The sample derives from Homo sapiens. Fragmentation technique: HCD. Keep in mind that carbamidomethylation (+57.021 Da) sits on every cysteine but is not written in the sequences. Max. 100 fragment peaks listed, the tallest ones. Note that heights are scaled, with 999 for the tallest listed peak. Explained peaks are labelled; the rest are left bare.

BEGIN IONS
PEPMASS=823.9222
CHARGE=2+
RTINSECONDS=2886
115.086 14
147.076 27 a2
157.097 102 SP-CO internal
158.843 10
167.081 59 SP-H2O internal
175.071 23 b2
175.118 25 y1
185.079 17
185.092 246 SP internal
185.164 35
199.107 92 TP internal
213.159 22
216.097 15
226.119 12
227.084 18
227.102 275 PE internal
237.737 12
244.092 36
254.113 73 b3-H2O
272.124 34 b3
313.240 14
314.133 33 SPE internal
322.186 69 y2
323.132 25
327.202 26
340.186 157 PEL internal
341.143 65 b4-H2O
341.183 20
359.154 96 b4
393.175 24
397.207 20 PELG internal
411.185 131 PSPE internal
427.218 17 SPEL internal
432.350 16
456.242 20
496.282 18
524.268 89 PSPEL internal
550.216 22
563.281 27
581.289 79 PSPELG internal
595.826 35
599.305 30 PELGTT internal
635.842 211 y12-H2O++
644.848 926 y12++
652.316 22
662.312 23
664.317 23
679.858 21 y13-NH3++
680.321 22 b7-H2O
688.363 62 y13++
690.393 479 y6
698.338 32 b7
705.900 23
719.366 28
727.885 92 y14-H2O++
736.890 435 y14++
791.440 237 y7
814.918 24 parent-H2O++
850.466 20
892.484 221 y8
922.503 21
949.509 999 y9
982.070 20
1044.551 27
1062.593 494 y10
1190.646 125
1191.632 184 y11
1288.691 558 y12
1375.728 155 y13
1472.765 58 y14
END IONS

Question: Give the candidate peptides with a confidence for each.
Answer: SSPSPELGTTPASIFR
Est. probability: 0.99

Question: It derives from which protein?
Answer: GAS2-like protein 1 (GAS2L1, Q99501), residues 489 to 504.

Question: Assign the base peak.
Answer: mz=949.509; ion=y9; description=the last 9 residues (GTTPASIFR), charge 1+

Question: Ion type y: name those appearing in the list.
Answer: y1, y2, y6, y7, y8, y9, y10, y11, y12, y13 and y14.